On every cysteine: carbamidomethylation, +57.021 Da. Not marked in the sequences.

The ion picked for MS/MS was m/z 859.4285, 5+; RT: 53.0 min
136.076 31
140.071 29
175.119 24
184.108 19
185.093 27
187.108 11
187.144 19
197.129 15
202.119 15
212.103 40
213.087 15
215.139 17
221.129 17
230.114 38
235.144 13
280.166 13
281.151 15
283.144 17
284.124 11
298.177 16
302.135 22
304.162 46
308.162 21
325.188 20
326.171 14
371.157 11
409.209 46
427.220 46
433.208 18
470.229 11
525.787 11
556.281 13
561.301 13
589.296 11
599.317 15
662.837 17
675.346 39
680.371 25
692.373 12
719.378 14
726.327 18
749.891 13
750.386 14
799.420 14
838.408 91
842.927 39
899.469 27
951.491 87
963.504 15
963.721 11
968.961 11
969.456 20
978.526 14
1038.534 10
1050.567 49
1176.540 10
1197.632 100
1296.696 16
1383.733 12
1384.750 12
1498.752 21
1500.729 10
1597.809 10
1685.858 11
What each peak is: imm(Y) (136.076) | y1 (175.119) | internal-PS (185.093) | internal-SV (187.108) | internal-TI-CO (187.144) | internal-TI-H2O (197.129) | a2 (202.119) | b2-H2O (212.103) | b2-NH3 (213.087) | internal-TI (215.139) | b2 (230.114) | internal-LPS-H2O (280.166) | y4++ (281.151) | internal-SVD-H2O (284.124) | internal-LPS (298.177) | internal-SVD (302.135) | y2 (304.162) | b3-H2O (325.188) | b3-NH3 (326.171) | b4-NH3 (427.220) | y3 (433.208) | y8++ (525.787) | y4 (561.301) | y9++ (599.317) | y5 (675.346) | y11++ (692.373) | b6 (719.378) | y12++ (749.891) | y12++ 13C (750.386) | y13++ (799.420) | y6 (838.408) | y14++ (842.927) | y15++ (899.469) | y7 (951.491) | y16++ (963.504) | b17-H2O++ (968.961) | b17-NH3++ (969.456) | y8 (1050.567) | y9 (1197.632) | y10 (1296.696) | y11 (1383.733) | y12 (1498.752) | y13 (1597.809)
Peptide candidates: {"QTITFQECAHDDARPALPSTQQLSVDSVFVLYNKEER": 0.99}
Mass error: +5.9 ppm
Share of listed intensity explained: 76%
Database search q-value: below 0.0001
From protein: Nidogen-1 (Nid1, P10493)
Taxon: Mus musculus
Measured neutral mass: 4292.106 Da
Residues the ladder does not order: Q1-T2, I3-Q6, E7-Q21

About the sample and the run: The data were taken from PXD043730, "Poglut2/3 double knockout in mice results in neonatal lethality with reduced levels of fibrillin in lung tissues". Sample origin: Mus musculus. The study tests how loss of POGLUT2/3-mediated O-glucosylation affects fibrillins and other extracellular matrix proteins in mice. Primary fibroblasts from Poglut2/3 double knockout and wild-type mice were cultured, and conditioned medium and deposited extracellular matrix were analysed by glycoproteomics and label-free proteomics. Cleavage enzyme: trypsin. How were the spectra acquired? On Q Exactive, using HCD.